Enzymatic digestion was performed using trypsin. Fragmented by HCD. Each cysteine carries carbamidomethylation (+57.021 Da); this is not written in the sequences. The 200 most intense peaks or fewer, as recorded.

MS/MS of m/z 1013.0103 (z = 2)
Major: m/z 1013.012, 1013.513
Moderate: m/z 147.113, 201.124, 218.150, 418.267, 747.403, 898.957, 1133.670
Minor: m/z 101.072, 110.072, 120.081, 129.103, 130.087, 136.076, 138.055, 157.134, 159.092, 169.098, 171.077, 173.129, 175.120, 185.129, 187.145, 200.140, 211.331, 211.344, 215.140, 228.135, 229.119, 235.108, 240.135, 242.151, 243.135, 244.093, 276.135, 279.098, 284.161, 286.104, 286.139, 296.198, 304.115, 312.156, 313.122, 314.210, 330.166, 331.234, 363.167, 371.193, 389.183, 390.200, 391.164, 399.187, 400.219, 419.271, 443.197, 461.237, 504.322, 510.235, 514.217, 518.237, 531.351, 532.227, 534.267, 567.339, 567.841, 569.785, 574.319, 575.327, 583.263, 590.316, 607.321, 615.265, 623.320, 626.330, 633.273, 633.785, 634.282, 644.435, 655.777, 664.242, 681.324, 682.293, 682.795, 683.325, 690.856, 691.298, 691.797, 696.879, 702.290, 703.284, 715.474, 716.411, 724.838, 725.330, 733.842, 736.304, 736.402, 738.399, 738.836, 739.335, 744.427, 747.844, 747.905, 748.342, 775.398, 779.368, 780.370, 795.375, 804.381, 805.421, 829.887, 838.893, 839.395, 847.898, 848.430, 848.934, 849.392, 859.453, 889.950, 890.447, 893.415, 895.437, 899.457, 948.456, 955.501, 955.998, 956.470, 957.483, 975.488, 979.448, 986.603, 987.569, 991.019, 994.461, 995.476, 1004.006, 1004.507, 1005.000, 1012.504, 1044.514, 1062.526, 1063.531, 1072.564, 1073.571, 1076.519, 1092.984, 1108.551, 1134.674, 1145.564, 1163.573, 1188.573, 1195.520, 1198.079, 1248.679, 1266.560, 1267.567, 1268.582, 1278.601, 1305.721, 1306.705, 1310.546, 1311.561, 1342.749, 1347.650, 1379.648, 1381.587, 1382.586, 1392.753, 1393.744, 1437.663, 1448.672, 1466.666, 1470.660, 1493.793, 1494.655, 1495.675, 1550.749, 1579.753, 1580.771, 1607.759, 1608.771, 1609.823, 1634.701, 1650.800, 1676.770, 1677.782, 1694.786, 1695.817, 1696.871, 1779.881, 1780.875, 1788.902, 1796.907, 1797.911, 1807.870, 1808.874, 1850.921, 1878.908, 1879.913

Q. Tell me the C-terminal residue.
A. Lysine, i.e. K.

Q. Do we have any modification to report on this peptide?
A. Reportable modification: yes; deamidation on N12.

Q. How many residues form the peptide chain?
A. Residue count: 19.

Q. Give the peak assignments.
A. immonium F (120.08), y1-H2O (129.10), y1-NH3 (130.09), y1 (147.11), int. AL-CO (157.13), int. AL (185.13), int. IT-CO (187.15), y2-H2O (200.14), a2 (201.12), int. IT (215.14), y2 (218.15), b2 (229.12), int. TSD-H2O (286.10), int. TSD (304.12), b3-H2O (312.16), y3-NH3 (314.21), b3 (330.17), y3 (331.23), b4-H2O (399.19), y4 (418.27), y4 isotope (419.27), b5-H2O (514.22), y5 (531.35), b5 (532.23), y10++ (567.34), y10++ isotope (567.84), b6-H2O (615.27), b6 (633.27), b6 isotope (634.28), y6 (644.44), b12++ (655.78), b13-H2O++ (682.29), b13-H2O++ isotope (682.80), b13++ (691.30), b13++ isotope (691.80), y13++ (696.88), b7-H2O (702.29), y7 (715.47), y14-H2O++ (738.40), b14-H2O++ (738.84), b14-H2O++ isotope (739.34), y14++ (747.40), b14++ (747.84), y14++ isotope (747.91), b14++ isotope (748.34), b15-H2O++ (795.38), b15++ (804.38), b16-H2O++ (838.89), b16-H2O++ isotope (839.40), b16++ (847.90), y16++ (848.43), y16++ isotope (848.93), y17-H2O++ (889.95), y17-H2O++ isotope (890.45), b17-H2O++ (895.44), y17++ (898.96), y17++ isotope (899.46), y18++ (955.50), y18++ isotope (956.00), y9 (986.60), precursor-H2O++ (1004.01), precursor-NH3++ (1004.51), precursor-NH3++ isotope (1005.00), precursor++ (1013.01), precursor++ isotope (1013.51), y10 (1133.67), y10 isotope (1134.67), b11 (1195.52), y12 (1305.72), b12 (1310.55), b12 isotope (1311.56), b13 (1381.59), b13 isotope (1382.59), y13 (1392.75), y14 (1493.79), a15 (1579.75), b15 (1607.76), b15 isotope (1608.77), b16-H2O (1676.77), b16-H2O isotope (1677.78), b16 (1694.79), y17-NH3 (1779.88), y17-NH3 isotope (1780.88), y17 (1796.91), y17 isotope (1797.91), b17 (1807.87), b17 isotope (1808.87), a18 (1850.92), b18 (1878.91), b18 isotope (1879.91)

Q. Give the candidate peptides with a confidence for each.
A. DITSDTSGDFRN(+0.98)ALLSLAK (99%)

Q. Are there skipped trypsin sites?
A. It contains 1, located after R11.

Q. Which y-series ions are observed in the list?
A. y1, y2, y3, y4, y5, y6, y7, y9, y10, y12, y13, y14, y16, y17 and y18.